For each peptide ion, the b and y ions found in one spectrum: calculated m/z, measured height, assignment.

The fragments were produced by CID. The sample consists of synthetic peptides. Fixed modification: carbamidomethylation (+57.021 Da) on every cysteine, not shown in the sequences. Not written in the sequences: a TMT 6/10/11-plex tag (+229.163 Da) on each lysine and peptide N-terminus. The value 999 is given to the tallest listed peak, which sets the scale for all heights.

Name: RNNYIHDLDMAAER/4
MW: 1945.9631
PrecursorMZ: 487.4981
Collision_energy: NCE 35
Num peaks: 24
175.1190 30 y1+
289.1418 20 y5++
304.1616 20 y2+
343.1927 50 b6+++
375.1987 130 y3+
381.5350 559 b7+++
389.2139 20 b4++
419.2297 190 b8+++
446.2358 270 y4+
457.5720 999 b9+++
460.7108 20 y8++
500.3142 20 b2+
501.2522 90 b10+++
514.2854 140 b6++
524.9312 110 b11+++
548.6102 40 b12+++
571.7988 200 b7++
577.2762 150 y5+
591.6245 20 b13+++
628.3409 30 b8++
685.8544 290 b9++
692.3032 240 y6+
751.3746 40 b10++
805.3873 30 y7+

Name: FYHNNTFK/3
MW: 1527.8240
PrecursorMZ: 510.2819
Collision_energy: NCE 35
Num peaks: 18
312.6996 30 y3++
339.1841 280 b3++
369.7210 30 y4++
376.2757 589 y1+
377.2386 120 b1+
396.2055 719 b4++
426.7425 40 y5++
453.2270 699 b5++
495.2719 999 y6++
503.7508 230 b6++
523.3442 989 y2+
540.3019 210 b2+
577.2850 70 b7++
624.3918 609 y3+
677.3608 480 b3+
738.4348 290 y4+
791.4038 30 b4+
852.4777 50 y5+

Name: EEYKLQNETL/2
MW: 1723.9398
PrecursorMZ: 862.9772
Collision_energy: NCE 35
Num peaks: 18
359.2128 80 b1+
488.2554 190 b2+
561.3340 160 b5++
604.2937 10 y5+
625.3633 490 b6++
651.3187 80 b3+
682.3847 649 b7++
683.8744 70 y9++
717.3777 20 y6+
746.9060 999 b8++
797.4299 979 b9++
1008.5766 150 b4+
1074.6356 100 y7+
1121.6606 130 b5+
1237.6990 170 y8+
1249.7192 80 b6+
1363.7622 10 b7+
1366.7416 100 y9+

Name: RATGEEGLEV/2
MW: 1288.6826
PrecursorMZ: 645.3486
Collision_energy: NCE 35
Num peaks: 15
372.7137 80 b5++
386.2713 20 b1+
437.2350 220 b6++
457.3084 40 b2+
465.7458 110 b7++
522.2878 260 b8++
546.2770 40 y5+
558.3561 30 b3+
586.8091 999 b9++
615.3776 30 b4+
744.4202 40 b5+
873.4628 30 b6+
930.4843 40 b7+
1043.5682 90 b8+
1172.6108 10 b9+

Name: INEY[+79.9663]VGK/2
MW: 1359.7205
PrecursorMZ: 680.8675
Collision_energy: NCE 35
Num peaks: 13
343.2543 569 b1+
376.2757 360 y1+
433.2972 390 y2+
457.2972 430 b2+
509.7440 30 y6++
532.3656 280 y3+
586.3398 519 b3+
775.3953 430 y4+
829.3694 210 b4+
904.4379 100 y5+
928.4379 270 b5+
985.4594 290 b6+
1018.4808 999 y6+

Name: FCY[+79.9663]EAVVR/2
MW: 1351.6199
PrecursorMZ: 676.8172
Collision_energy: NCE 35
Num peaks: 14
274.1874 360 y2+
373.2558 120 y3+
377.2386 220 b1+
444.2929 480 y4+
488.7015 10 y7++
537.2693 80 b2+
573.3355 30 y5+
780.2990 30 b3+
816.3652 60 y6+
909.3416 519 b4+
976.3958 230 y7+
980.3787 529 b5+
1079.4470 999 b6+
1178.5155 529 b7+

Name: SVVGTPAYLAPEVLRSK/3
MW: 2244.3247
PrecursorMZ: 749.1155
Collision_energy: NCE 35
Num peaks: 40
310.2081 16 y3++
317.2022 279 b1+
366.7501 16 y4++
376.2757 360 y1+
416.2707 606 b2+
463.3078 229 y2+
480.8056 49 y6++
515.3391 459 b3+
529.3320 459 y7++
564.8505 180 y8++
572.3605 262 b4+
619.4089 98 y3+
621.3926 229 y9++
673.4082 802 b5+
702.9243 197 y10++
732.4929 115 y4+
738.4428 65 y11++
770.4610 49 b6+
786.9692 688 y12++
831.5613 82 y5+
837.4930 246 y13++
841.4981 606 b7+
866.0038 540 y14++
892.0194 180 b15++
915.5380 802 y15++
935.5354 180 b16++
960.6039 65 y6+
965.0721 377 y16++
1004.5614 295 b8+
1057.6567 999 y7+
1117.6455 147 b9+
1128.6938 311 y8+
1188.6826 279 b10+
1241.7778 147 y9+
1285.7354 16 b11+
1404.8412 49 y10+
1414.7780 49 b12+
1572.9312 131 y12+
1673.9788 16 y13+
1731.0002 16 y14+

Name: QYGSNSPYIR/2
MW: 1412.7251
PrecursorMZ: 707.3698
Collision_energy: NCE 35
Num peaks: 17
288.2030 20 y2+
358.2288 519 b1+
451.2664 20 y3+
521.2921 320 b2+
528.7591 10 y9++
548.3191 270 y4+
578.3136 150 b3+
635.3511 210 y5+
665.3456 190 b4+
749.3940 100 y6+
779.3885 270 b5+
836.4261 150 y7+
866.4205 719 b6+
893.4476 549 y8+
1056.5109 999 y9+
1126.5366 450 b8+
1239.6207 360 b9+

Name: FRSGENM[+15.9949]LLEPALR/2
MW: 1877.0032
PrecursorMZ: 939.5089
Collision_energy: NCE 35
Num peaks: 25
456.2929 999 y4+
533.3397 55 b2+
585.3355 42 y5+
590.8027 14 b8++
620.3718 28 b3+
647.3448 28 b9++
677.3932 14 b4+
698.4196 14 y6+
711.8661 83 b10++
760.3925 28 b11++
795.9110 55 b12++
806.4358 291 b5+
811.5036 42 y7+
852.4531 97 b13++
920.4788 83 b6+
958.5390 14 y8+
1067.5142 28 b7+
1072.5819 194 y9+
1180.5983 14 b8+
1258.6460 28 y11+
1293.6823 28 b9+
1345.6780 55 y12+
1422.7249 791 b10+
1590.8147 28 b12+
1703.8988 194 b13+

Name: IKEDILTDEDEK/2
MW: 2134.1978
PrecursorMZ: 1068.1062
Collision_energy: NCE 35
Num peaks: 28
343.2543 20 b1+
376.2757 150 y1+
505.3183 579 y2+
585.8785 10 b6++
620.3453 120 y3+
693.9159 60 b8++
700.5121 130 b2+
749.3879 519 y4+
758.4371 20 b9++
815.9506 100 b10++
829.5547 170 b3+
864.4148 100 y5+
880.4719 40 b11++
896.9827 110 y11++
944.5817 999 b4+
965.4625 160 y6+
1057.6658 50 b5+
1078.5465 110 y7+
1170.7499 170 b6+
1191.6306 599 y8+
1271.7975 60 b7+
1306.6576 140 y9+
1386.8245 629 b8+
1435.7002 80 y10+
1515.8671 90 b9+
1630.8940 539 b10+
1759.9365 90 b11+
1792.9580 60 y11+

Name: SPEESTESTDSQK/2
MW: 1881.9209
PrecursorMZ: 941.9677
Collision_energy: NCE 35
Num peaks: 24
317.2022 140 b1+
376.2757 240 y1+
504.3343 50 y2+
543.2976 120 b3+
591.3663 999 y3+
670.8226 20 y10++
672.3402 200 b4+
706.3933 100 y4+
759.3722 50 b5+
783.8702 190 y12++
807.4410 170 y5+
860.4199 80 b6+
894.4730 539 y6+
989.4625 230 b7+
1023.5156 50 y7+
1076.4945 50 b8+
1124.5632 120 y8+
1177.5422 20 b9+
1211.5953 200 y9+
1292.5691 639 b10+
1340.6379 140 y10+
1379.6012 40 b11+
1507.6598 40 b12+
1566.7333 180 y12+

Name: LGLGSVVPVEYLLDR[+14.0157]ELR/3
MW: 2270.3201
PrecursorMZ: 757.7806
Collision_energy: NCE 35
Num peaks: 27
288.2030 230 y2+
294.1848 300 y4++
343.2543 60 b1+
400.2757 60 b2+
417.2456 20 y3+
513.3598 70 b3+
546.3140 130 y8++
570.3813 50 b4+
587.3624 50 y4+
610.8353 10 y9++
657.4133 160 b5+
660.3695 10 y10++
702.3893 20 y5+
708.8959 90 y11++
807.9643 20 y13++
851.4803 40 y14++
855.5501 320 b7+
879.9911 200 y15++
928.5574 70 y7+
936.5331 80 y16++
965.0438 330 y17++
992.5695 999 b16++
1049.1115 240 b17++
1051.6713 30 b9+
1180.7139 40 b10+
1343.7772 30 b11+
1684.9723 110 b14+

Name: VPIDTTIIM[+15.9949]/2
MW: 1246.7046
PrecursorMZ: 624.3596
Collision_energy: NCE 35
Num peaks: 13
279.1373 490 y2+
329.2386 40 b1+
392.2214 50 y3+
493.2690 40 y4+
539.3754 40 b3+
594.3167 30 y5+
654.4024 20 b4+
709.3437 20 y6+
755.4501 90 b5+
856.4977 140 b6+
919.4805 50 y8+
969.5818 999 b7+
1082.6659 500 b8+